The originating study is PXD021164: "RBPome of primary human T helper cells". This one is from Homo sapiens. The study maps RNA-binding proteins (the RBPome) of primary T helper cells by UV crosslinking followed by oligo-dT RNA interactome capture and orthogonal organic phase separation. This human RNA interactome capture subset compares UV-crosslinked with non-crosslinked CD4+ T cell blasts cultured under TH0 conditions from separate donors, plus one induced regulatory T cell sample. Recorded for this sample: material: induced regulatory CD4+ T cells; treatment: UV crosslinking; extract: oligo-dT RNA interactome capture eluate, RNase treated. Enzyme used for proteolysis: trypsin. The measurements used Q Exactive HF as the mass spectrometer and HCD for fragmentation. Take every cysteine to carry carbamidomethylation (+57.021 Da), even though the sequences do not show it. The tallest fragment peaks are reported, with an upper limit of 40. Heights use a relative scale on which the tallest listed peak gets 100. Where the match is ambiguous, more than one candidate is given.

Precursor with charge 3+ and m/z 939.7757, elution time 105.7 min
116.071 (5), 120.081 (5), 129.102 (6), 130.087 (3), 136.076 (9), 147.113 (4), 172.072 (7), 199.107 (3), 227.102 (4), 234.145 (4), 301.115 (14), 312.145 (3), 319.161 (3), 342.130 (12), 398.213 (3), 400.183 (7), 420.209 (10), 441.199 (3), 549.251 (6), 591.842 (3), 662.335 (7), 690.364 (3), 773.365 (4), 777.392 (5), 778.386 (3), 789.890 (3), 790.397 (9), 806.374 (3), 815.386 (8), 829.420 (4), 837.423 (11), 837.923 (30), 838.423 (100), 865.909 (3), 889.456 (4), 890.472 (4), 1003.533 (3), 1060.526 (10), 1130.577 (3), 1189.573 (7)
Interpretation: NGEVFYLTYTPEDVEGNVQLETGDK (prob. 99%)
PTMs: none
Elemental formula: C124H185N29O46
Theoretical neutral mass: 2816.3028 Da
Backbone bonds with an ion: 14 of 24
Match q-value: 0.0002
From protein: Cold shock domain-containing protein E1 (CSDE1, O75534)
Protein positions: 133-157
Peak assignments: 147.113 y1 | 319.161 y3 | 420.209 y4 | 549.251 y5 | 662.335 y6 | 790.397 y7 | 889.456 y8 | 1060.526 y10 | 1189.573 y11 | 815.386 y15^2+ | 865.909 y16^2+ | 172.072 b2 | 301.115 b3 | 400.183 b4 | 129.102 y1-H2O | 130.087 y1-NH3 | 773.365 y7-NH3 | 806.374 b7-NH3 | 342.130 int(PED) | 441.199 int(PEDV) | 120.081 imm. F | 136.076 imm. Y